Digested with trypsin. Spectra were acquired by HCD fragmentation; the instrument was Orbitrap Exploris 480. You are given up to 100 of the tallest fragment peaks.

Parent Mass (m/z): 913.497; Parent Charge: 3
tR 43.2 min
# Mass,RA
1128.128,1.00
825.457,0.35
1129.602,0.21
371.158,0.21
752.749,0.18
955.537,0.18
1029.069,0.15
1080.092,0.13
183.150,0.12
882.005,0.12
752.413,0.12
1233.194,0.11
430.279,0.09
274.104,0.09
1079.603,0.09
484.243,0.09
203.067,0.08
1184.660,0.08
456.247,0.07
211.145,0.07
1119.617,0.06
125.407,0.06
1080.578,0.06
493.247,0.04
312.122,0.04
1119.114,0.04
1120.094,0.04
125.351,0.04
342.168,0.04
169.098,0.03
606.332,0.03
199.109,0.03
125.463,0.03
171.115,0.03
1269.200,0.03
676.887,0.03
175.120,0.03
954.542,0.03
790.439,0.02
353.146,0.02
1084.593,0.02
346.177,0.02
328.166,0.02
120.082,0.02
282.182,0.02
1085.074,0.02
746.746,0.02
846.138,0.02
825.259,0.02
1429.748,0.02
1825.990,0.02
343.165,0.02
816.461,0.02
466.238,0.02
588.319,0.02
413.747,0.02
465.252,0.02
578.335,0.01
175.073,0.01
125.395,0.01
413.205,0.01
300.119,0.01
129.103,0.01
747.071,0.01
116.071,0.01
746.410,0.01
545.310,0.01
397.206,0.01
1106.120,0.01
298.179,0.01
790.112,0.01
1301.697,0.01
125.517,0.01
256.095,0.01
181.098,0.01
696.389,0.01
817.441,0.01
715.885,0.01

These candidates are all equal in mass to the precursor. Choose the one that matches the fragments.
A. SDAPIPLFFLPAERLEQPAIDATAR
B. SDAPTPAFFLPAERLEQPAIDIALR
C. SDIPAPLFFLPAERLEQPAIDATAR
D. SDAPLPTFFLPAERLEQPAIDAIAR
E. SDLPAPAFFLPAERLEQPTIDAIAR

Option D: SDAPLPTFFLPAERLEQPAIDAIAR. Matched b and y fragment ions: 9 for A, 6 for B, 6 for C, 18 for D and 8 for E.

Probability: 99%
Annotation: 175.120 is y1+ +R; 430.279 is y4+ +AIA; 545.310 is y5+ +D; 413.747 is y8++ +PAI; 954.542 is y9+ +Q; 676.887 is y12++ +RLE; 825.457 is y15++ +PAE; 882.005 is y16++ +L; 955.537 is y17++ +F; 1029.069 is y18++ +F; 1079.603 is y19++ +T; 1128.128 is y20++ +P; 1184.660 is y21++ +L; 1233.194 is y22++ +P; 846.138 is y23+++ +A; 203.067 is b2+ +SD; 274.104 is b3+ +A; 371.158 is b4+ +P; 484.243 is b5+ +L; 816.461 is y15-H2O++; 1119.114 is y20-H2O++; 1119.617 is y20-NH3++; 256.095 is b3-H2O+; 353.146 is b4-H2O+; 466.238 is b5-H2O+; 175.073 is a2+; 343.165 is a4+; 456.247 is a5+; 169.098 is int. AP; 171.115 is int. PT-CO; 181.098 is int. PT-H2O; 183.150 is int. PL-CO; 199.109 is int. PT; 211.145 is int. PL; 282.182 is int. APL; 328.166 is int. PTF-H2O; 346.177 is int. PTF; 493.247 is int. PTFF; 606.332 is int. PTFFL; 120.082 is imm. F